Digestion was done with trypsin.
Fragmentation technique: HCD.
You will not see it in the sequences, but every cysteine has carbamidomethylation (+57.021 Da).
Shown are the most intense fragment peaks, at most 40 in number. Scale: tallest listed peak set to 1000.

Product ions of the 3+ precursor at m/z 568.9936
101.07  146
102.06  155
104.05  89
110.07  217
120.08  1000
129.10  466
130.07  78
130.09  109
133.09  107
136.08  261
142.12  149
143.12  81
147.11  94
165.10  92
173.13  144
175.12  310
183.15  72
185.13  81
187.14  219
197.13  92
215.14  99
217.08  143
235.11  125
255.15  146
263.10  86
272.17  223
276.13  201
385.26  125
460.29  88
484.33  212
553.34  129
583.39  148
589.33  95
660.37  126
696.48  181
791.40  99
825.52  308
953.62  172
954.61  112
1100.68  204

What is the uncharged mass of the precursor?
1703.959 Da. Working: subtract the proton mass 1.00728 from the m/z, then multiply by 3.

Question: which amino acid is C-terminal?
Arginine (R)

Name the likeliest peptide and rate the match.
ITDFQFKELVVLPR [99%]

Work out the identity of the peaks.
101.07: imm Q, 102.06: imm E, 120.08: imm F, 175.12: y1, 187.14: a2, 197.13: b2-H2O, 215.14: b2, 217.08: TD internal, 235.11: DF-CO internal, 255.15: y2-NH3, 263.10: DF internal, 272.17: y2, 276.13: FQ internal, 385.26: y3, 484.33: y4, 583.39: y5, 696.48: y6, 825.52: y7, 953.62: y8, 1100.68: y9

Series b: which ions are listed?
b2.

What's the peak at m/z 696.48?
The signal at m/z 696.48 is annotated y6: the last 6 residues (LVVLPR), charge 1+.

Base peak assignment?
At m/z 120.08: imm F, corresponding to the immonium ion of phenylalanine.

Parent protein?
MOB kinase activator 2 (MOB2, Q70IA6), residues 35 to 48.